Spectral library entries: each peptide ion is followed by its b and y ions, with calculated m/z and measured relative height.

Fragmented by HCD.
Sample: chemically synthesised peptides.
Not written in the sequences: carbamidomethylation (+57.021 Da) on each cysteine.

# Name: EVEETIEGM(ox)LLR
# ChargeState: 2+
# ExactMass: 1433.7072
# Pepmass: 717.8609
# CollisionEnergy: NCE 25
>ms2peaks
175.119|15% y(1)+,
229.118|22% b(2)+,
288.203|10% y(2)+,
358.161|14% b(3)+,
401.287|9% y(3)+,
424.239|2% y(7)++,
474.763|4% y(8)++,
487.203|10% b(4)+,
539.284|2% y(9)++,
548.323|6% y(4)+,
588.251|11% b(5)+,
603.805|9% y(10)++,
605.344|65% y(5)+,
701.335|5% b(6)+,
734.387|100% y(6)+,
830.378|4% b(7)+,
847.471|50% y(7)+,
948.518|52% y(8)+,
1034.435|1% b(9)+,
1077.561|27% y(9)+,
1147.519|1% b(10)+,
1206.604|30% y(10)+,
1260.603|1% b(11)+

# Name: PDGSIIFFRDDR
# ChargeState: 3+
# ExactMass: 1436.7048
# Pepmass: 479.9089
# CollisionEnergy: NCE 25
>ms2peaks
175.119|6% y(1)+,
213.087|10% b(2)+,
270.108|2% b(3)+,
290.146|21% y(2)+,
357.140|1% b(4)+,
428.209|2% y(6)++,
470.225|2% b(5)+,
484.751|5% y(7)++,
541.293|6% y(8)++,
574.790|7% b(10)++,
584.809|5% y(9)++,
613.320|63% y(10)++,
632.304|2% b(11)++,
670.833|100% y(11)++

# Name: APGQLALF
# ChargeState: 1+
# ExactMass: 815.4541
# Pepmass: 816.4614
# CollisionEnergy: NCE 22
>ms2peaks
166.086|1% y(1)+,
354.177|18% b(4)+,
463.292|2% y(4)+,
467.261|47% b(5)+,
538.298|69% b(6)+,
591.350|2% y(5)+,
648.372|3% y(6)+,
651.382|100% b(7)+,
745.424|9% y(7)+

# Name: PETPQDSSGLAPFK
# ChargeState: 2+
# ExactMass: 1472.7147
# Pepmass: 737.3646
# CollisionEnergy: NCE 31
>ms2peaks
147.113|10% y(1)+,
227.103|98% b(2)+,
294.181|9% y(2)+,
328.150|70% b(3)+,
391.234|64% y(3)+,
462.271|22% y(4)+,
525.267|4% y(10)++,
553.262|3% b(5)+,
573.793|60% y(11)++,
575.355|3% y(5)+,
624.317|26% y(12)++,
632.377|8% y(6)+,
668.289|7% b(6)+,
719.409|10% y(7)+,
806.441|22% y(8)+,
899.374|2% b(9)+,
921.468|24% y(9)+,
1012.458|3% b(10)+,
1049.526|13% y(10)+,
1083.495|6% b(11)+,
1146.579|100% y(11)+,
1247.627|25% y(12)+,
1376.669|5% y(13)+

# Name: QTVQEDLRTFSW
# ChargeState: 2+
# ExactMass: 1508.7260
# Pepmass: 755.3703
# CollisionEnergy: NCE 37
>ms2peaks
205.097|30% y(1)+,
230.114|27% b(2)+,
292.129|29% y(2)+,
329.182|13% b(3)+,
457.241|1% b(4)+,
653.325|7% b(11)++,
696.346|19% y(5)+,
809.430|100% y(6)+,
924.457|35% y(7)+,
970.495|2% b(8)+,
1053.500|39% y(8)+,
1181.559|45% y(9)+,
1218.611|1% b(10)+,
1280.627|37% y(10)+,
1381.675|8% y(11)+

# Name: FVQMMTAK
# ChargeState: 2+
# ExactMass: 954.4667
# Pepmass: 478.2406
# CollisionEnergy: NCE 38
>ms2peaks
147.113|80% y(1)+,
218.150|73% y(2)+,
247.144|23% b(2)+,
319.198|100% y(3)+,
375.203|12% b(3)+,
450.238|73% y(4)+,
581.279|57% y(5)+,
709.337|46% y(6)+,
808.406|15% y(7)+

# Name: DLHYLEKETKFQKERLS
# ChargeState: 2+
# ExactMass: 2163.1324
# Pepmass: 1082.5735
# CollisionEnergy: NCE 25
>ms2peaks
110.071|9% H immonium,
366.177|46% b(3)+,
375.235|20% y(3)+,
504.278|13% y(4)+,
529.241|40% b(4)+,
632.373|15% y(5)+,
642.325|28% b(5)+,
760.431|10% y(6)+,
771.367|38% b(6)+,
899.462|18% b(7)+,
899.989|24% y(14)++,
907.500|22% y(7)+,
968.518|98% y(15)++,
973.510|31% b(15)++,
1025.060|100% y(16)++,
1028.505|26% b(8)+,
1030.052|67% b(16)++,
1035.595|13% y(8)+,
1129.552|9% b(9)+,
1136.642|23% y(9)+,
1257.647|9% b(10)+,
1265.685|24% y(10)+,
1393.780|20% y(11)+

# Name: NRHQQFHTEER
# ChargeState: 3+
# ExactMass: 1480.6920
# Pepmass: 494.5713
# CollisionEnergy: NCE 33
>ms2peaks
175.119|48% y(1)+,
204.609|4% b(3)++,
268.638|24% b(4)++,
271.151|18% b(2)+,
304.162|50% y(2)+,
332.667|76% b(5)++,
336.159|33% y(5)++,
406.202|17% b(6)++,
408.210|36% b(3)+,
409.693|7% y(6)++,
433.204|20% y(3)+,
474.731|21% b(7)++,
525.255|7% b(8)++,
534.252|100% y(4)+,
536.269|34% b(4)+,
537.752|3% y(8)++,
589.776|12% b(9)++,
606.281|12% y(9)++,
654.297|13% b(10)++,
664.327|28% b(5)+,
671.311|72% y(5)+,
684.332|3% y(10)++,
811.396|33% b(6)+,
818.379|29% y(6)+,
946.438|7% y(7)+